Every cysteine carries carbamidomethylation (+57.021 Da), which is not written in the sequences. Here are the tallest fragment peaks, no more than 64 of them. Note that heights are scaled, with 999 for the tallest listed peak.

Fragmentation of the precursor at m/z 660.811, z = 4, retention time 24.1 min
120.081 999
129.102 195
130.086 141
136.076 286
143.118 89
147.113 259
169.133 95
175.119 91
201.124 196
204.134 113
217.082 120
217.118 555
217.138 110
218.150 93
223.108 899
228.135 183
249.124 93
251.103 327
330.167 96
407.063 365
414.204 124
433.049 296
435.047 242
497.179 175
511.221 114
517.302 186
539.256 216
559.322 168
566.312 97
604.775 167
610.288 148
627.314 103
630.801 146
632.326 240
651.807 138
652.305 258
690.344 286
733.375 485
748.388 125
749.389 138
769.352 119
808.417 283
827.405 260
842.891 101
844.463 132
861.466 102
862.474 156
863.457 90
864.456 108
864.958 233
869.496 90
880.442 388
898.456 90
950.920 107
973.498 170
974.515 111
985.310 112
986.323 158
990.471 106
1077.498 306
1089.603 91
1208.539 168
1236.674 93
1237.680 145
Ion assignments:
mz,ion
147.11,y1 +K
690.34,y7
827.41,y8 +H
414.20,y8++
990.47,y9 +Y
1077.50,y10 +S
539.26,y10++
1208.54,y11 +M
604.78,y11++
769.35,y14++ +TDI
842.89,y15++ +F
950.92,y17++ +TD
627.31,b7
129.10,y1-H2O
130.09,y1-NH3
330.17,y3-NH3
652.31,y12-H2O++
511.22,b6-NH3
610.29,b7-NH3
120.08,imm F
136.08,imm Y
Peptide call: NDGALGVITDFTDIMSYHGNTAAEK, strong
Calculated mass: 2639.2173 Da; Bonds covered: 10 of 24; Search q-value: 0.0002; From protein: Outer membrane protein U (ompU, P0C6Q6); Location: 125-149; Order not shown by the fragments: N1-V7, T9-D10, T12-I14, G19-E24

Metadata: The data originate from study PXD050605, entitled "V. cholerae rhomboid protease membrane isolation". Sample organism: Vibrio cholerae O1 biovar El Tor str. N16961. Digestion protease: trypsin. The instrument used was Orbitrap Fusion Lumos.